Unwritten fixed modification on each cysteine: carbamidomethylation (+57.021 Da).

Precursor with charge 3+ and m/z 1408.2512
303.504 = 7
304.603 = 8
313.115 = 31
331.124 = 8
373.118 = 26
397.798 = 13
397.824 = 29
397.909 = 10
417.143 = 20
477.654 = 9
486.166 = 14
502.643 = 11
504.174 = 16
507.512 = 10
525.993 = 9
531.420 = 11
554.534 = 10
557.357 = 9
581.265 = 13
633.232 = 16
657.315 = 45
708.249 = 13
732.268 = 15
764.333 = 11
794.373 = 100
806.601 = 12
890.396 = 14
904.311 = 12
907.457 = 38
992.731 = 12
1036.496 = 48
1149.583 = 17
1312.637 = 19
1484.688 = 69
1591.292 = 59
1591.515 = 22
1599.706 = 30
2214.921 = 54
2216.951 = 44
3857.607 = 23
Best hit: (ac)-MNESFDDQDTEFTYEIPDCLMDGDYIEIHGVCHGK, 0.90
Modified residues: acetylation on the N-terminus
Formula: C180H260N44O66S4
Calculated mass: 4221.7224 Da
Explained intensity: 55%
Cleavages seen: 10 of 34
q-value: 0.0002
Peak assignments:
m/z 313.115: int. NES-H2O
m/z 331.124: int. NES
m/z 373.118: int. PDC
m/z 417.143: b_3
m/z 486.166: b_4-H2O
m/z 504.174: b_4
m/z 633.232: b_5-H2O
m/z 657.315: y_6
m/z 732.268: int. PDCLMD
m/z 794.373: y_7
m/z 907.457: y_8
m/z 1036.496: y_9
m/z 1149.583: y_10
m/z 1312.637: y_11
m/z 1484.688: y_13
m/z 1599.706: y_14

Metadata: Sampled organism(s): Schistosoma mansoni. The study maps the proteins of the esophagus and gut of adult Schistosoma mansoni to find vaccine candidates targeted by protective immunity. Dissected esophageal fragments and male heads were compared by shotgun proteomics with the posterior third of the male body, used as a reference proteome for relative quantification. The sample: material: esophageal fragment; time: adult, 45 days after mouse infection. The digestion used trypsin.